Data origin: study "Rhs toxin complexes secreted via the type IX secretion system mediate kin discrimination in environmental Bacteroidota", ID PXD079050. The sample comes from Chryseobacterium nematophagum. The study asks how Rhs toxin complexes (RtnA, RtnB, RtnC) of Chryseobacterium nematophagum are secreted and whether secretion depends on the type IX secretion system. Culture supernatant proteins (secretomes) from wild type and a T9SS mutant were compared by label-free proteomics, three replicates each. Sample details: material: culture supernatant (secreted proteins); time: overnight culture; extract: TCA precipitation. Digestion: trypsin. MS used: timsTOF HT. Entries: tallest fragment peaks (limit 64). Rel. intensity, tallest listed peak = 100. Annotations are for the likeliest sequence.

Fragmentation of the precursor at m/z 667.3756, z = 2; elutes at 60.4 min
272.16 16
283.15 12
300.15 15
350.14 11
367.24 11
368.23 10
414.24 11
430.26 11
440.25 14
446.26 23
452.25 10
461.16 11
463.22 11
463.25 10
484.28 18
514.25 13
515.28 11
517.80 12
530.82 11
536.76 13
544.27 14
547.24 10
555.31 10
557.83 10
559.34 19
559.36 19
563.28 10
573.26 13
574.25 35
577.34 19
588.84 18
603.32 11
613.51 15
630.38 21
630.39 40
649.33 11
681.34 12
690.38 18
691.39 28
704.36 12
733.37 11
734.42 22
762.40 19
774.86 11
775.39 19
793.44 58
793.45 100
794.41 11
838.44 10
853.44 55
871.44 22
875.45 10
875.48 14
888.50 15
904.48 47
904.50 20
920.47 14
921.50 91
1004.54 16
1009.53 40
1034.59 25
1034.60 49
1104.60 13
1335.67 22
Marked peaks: 272.16 -> a3 | 300.15 -> b3 | 446.26 -> y4 | 452.25 -> y8-H2O^2 | 463.22 -> YALD internal | 517.80 -> y9^2 | 559.34 -> y5 | 630.39 -> y6 | 704.36 -> b6 | 775.39 -> b7 | 793.45 -> y7 | 871.44 -> b8-NH3 | 888.50 -> b8 | 904.48 -> y8-NH3 | 921.50 -> y8 | 1034.59 -> y9
What it could be: {"EGLIQYALDLAK": "secure, 99%"}
Chemical formula: C61H100N14O19
Precursor error: +5.8 ppm
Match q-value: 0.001
Protein match: Chaperone protein HtpG (htpG, A0A3M7L7I2)
Neutral mass: 1332.737 Da
Stretches of unproven order: E1-L3, D9-K12